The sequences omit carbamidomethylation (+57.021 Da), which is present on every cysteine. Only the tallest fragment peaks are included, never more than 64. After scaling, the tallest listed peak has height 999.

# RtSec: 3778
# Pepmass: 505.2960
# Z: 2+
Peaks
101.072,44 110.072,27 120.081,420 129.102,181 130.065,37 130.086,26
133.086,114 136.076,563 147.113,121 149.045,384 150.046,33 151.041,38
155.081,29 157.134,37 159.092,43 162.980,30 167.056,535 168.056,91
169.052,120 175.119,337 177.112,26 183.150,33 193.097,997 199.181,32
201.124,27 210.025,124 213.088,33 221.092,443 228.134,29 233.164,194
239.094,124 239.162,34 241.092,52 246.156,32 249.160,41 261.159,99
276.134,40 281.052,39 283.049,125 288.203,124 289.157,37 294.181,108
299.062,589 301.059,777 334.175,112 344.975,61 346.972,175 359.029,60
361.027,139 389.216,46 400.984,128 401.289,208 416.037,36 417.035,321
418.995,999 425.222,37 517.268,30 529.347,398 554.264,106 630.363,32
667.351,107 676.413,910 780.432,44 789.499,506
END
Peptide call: GYLFQLLR
Posterior probability: 0.99
Molecular formula: C49H76N12O11
Explained intensity: 46%
Cleavages seen: 6 of 7
Neutral mass: 1008.577 Da
Residues the ladder does not order: G1-Y2
Fragment ions:
a2: 193.10
y5: 676.41
imm. Y: 136.08
y6: 789.50
b2: 221.09
imm. F: 120.08
y4: 529.35
y1: 175.12
y3: 401.29
int. LF-CO: 233.16
y2: 288.20
b3: 334.18
int. LF: 261.16
int. LFQ: 389.22
imm. Q: 101.07
int. FQ: 276.13

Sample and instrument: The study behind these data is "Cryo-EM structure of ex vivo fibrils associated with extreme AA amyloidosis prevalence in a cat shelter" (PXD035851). Sample from Felis catus. Kidney amyloid fibrils extracted by collagenase digestion, Tris-EDTA homogenisation and water extraction; urea/DTT solubilised, alkylated, trypsin digested, C18 cleanup; nanoLC C18 70 min gradient, Q Exactive positive mode, top-10 HCD DDA. The sample: strain: domestic short hair; material: kidney; health: AA amyloidosis with renal failure; setting: animal shelter. Protein cleavage by trypsin. Which instrument and fragmentation? Q Exactive and HCD.